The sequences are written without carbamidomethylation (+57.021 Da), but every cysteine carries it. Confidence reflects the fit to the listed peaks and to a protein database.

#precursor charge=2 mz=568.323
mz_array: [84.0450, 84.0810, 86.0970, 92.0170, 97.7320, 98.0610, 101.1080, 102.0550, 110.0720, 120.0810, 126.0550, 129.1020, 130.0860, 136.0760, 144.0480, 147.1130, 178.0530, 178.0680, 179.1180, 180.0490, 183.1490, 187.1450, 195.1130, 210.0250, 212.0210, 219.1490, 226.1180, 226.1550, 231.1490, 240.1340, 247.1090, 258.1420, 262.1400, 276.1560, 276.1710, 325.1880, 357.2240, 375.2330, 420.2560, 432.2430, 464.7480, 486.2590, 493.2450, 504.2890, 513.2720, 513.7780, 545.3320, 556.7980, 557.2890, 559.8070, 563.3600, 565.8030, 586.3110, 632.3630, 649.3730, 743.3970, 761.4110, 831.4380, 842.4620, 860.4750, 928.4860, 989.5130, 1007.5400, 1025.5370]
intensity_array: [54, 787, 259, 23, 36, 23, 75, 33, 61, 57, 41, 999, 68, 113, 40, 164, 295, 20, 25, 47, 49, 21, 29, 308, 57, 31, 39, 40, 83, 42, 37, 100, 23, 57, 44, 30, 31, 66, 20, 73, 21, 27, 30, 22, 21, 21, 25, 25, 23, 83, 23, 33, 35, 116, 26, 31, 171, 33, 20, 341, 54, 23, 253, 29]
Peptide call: KFVESLGVEK, very high, 99%
PTMs: none
Chemical formula: C52H86N12O16
Monoisotopic mass: 1134.6285 Da
Matched intensity: 68%
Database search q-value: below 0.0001
Residues the ladder does not order: none
Fragment annotation:
  147.1130 y_1
  276.1560 y_2
  432.2430 y_4
  545.3320 y_5
  632.3630 y_6
  1007.5400 y_9
  276.1710 b_2
  375.2330 b_3
  504.2890 b_4
  761.4110 b_7
  860.4750 b_8
  989.5130 b_9
  129.1020 y_1-H2O
  130.0860 y_1-NH3
  258.1420 y_2-H2O
  357.2240 b_3-H2O
  743.3970 b_7-H2O
  842.4620 b_8-H2O
  486.2590 b_9-H2O(2+)
  101.1080 a_1
  559.8070 parent-NH3(2+)
  84.0450 Imm-E-H2O
  84.0810 Imm-K-NH3
  86.0970 Imm-L/I
  102.0550 Imm-E
  120.0810 Imm-F

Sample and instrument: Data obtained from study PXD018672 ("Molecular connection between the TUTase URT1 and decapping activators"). Biological source: Arabidopsis thaliana. Digestion of the proteins employed trypsin.